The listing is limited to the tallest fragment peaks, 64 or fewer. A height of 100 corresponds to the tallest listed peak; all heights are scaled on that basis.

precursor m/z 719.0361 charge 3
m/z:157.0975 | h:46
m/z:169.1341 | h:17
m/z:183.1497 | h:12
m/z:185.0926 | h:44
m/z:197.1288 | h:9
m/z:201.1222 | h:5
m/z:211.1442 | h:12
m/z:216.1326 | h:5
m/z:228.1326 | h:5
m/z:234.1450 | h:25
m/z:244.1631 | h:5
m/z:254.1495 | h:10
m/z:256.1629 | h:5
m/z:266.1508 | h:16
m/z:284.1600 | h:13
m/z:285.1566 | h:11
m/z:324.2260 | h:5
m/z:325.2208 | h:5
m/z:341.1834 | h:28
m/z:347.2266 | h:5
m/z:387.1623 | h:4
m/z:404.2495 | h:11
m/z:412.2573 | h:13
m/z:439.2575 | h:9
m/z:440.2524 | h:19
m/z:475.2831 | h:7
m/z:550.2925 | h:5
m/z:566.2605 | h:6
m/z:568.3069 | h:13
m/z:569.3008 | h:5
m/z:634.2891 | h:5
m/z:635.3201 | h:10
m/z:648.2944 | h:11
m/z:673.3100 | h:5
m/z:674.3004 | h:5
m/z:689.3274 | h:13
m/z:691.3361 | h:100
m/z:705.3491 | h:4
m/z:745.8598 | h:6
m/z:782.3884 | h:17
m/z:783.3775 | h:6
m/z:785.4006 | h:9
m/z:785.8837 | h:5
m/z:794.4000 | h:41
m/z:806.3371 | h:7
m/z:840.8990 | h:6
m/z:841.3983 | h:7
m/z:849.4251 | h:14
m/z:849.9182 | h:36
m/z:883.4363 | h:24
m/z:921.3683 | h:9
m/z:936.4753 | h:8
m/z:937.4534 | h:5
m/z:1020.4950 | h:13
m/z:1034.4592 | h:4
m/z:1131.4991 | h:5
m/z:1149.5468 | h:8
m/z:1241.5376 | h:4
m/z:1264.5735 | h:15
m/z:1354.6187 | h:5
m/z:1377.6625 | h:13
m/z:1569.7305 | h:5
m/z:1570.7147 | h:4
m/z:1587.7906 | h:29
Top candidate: SPVGVQPILN[Deamidated]EHTFC[Carbamidomethyl]AGLSK (0.98)
Mods: deamidation on N10 and carbamidomethylation on C15; Molecular formula: C95H151N25O30S; Theoretical neutral mass: 2154.0779 Da; Error: +4.0 ppm; Intensity explained: 75%; Bond coverage: 17 of 19; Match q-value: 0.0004; Precursor neutral mass: 2154.086 Da
Fragment assignments: 157.0975: a2; 185.0926: b2; 794.4000: y14 2+; 849.9182: y15-NH3 2+; 1587.7906: y14; 341.1834: b4; 234.1450: y2; 883.4363: y8; 440.2524: b5; 169.1341: internal-PV-CO; 782.3884: y7; 266.1508: b3-H2O; 1264.5735: y11; 849.4251: y15-H2O 2+; 689.3274: y12 2+; 284.1600: b3; 1377.6625: y12; 412.2573: a5; 568.3069: b6; 1020.4950: y9; 211.1442: internal-PI; 183.1497: internal-PI-CO; 285.1566: internal-GVQ; 404.2495: y4; 635.3201: y6; 254.1495: internal-PVG; 785.4006: y14-H2O 2+; 197.1288: internal-PV; 439.2575: internal-PILN[Deamidated]; 936.4753: y17 2+; 1149.5468: y10; 841.3983: b15 2+ iso1; 475.2831: y5; 840.8990: b15 2+; 566.2605: y10-H2O 2+; 745.8598: y13 2+; 228.1326: internal-VQ; 216.1326: y2-H2O; 347.2266: y3; 201.1222: internal-LS; 256.1629: a3; 550.2925: b6-H2O; 785.8837: y14-NH3 2+

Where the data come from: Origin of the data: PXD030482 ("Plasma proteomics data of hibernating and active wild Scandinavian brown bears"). Sample: Ursus arctos arctos. The sample: material: blood plasma (EDTA); extract: 50K MWCO filter permeate. Cleavage enzyme: trypsin. The measurements used Q Exactive HF as the mass spectrometer and HCD for fragmentation.